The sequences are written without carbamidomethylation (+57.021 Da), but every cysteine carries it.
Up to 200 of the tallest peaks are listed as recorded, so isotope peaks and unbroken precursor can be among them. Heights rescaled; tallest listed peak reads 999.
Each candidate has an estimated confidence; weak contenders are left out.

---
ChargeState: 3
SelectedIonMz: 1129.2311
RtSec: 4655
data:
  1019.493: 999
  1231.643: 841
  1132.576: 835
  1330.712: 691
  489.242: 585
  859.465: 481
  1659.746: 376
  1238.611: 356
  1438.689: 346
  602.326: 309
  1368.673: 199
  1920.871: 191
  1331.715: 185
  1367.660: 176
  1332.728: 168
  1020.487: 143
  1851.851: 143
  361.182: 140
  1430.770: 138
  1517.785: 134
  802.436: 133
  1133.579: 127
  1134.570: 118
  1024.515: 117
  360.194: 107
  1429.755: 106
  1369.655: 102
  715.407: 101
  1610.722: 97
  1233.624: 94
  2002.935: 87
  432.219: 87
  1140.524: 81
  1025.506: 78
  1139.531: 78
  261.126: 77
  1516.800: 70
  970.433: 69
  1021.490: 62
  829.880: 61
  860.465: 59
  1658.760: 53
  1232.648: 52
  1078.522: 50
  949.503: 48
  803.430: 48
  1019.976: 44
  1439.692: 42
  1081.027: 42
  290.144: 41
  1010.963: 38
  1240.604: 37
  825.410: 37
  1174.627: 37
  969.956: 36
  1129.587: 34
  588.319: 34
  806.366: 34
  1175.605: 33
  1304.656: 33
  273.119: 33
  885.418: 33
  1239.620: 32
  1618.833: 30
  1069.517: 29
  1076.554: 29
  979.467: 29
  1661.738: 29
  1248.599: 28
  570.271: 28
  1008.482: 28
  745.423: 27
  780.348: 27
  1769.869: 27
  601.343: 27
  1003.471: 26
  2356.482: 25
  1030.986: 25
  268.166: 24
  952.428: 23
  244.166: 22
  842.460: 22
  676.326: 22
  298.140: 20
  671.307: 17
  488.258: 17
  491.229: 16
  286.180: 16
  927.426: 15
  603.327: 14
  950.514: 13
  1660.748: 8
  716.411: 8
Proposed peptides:
1. M(ox)LVQLSHAQDVEAGDGTTSVVVLCGSLLGAADR (0.99)
Monoisotopic mass: 3384.6654 Da
Explained intensity: 77%
Bond coverage: 25 of 32
Observed mass: 3384.671 Da
Fragment annotation: 261.126 = b2, 273.119 = y2-NH3, 290.144 = y2, 360.194 = b3, 361.182 = y3, 432.219 = y4, 488.258 = b4, 489.242 = y5, 570.271 = b10++, 601.343 = b5, 602.326 = y6, 603.327 = y6 M+1, 715.407 = y7, 716.411 = y7 M+1, 802.436 = y8, 825.410 = b7, 859.465 = y9, 860.465 = y9 M+1, 969.956 = b19-H2O++, 970.433 = b19-NH3++, 1019.493 = y10, 1019.976 = b20-NH3++, 1024.515 = b9, 1069.517 = b21-NH3++, 1132.576 = y11, 1133.579 = y11 M+1, 1139.531 = b10, 1140.524 = b10 M+1, 1175.605 = b23-NH3++, 1231.643 = y12, 1232.648 = y12 M+1, 1238.611 = b11, 1239.620 = b11 M+1, 1330.712 = y13, 1331.715 = y13 M+1, 1332.728 = y13 M+2, 1367.660 = b12, 1368.673 = b12 M+1, 1429.755 = y14, 1430.770 = y14 M+1, 1438.689 = b13, 1439.692 = b13 M+1, 1516.800 = y15, 1610.722 = b15, 1851.851 = b18-H2O

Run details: Sampled organism(s): Sordaria macrospora. Digestion enzyme: trypsin.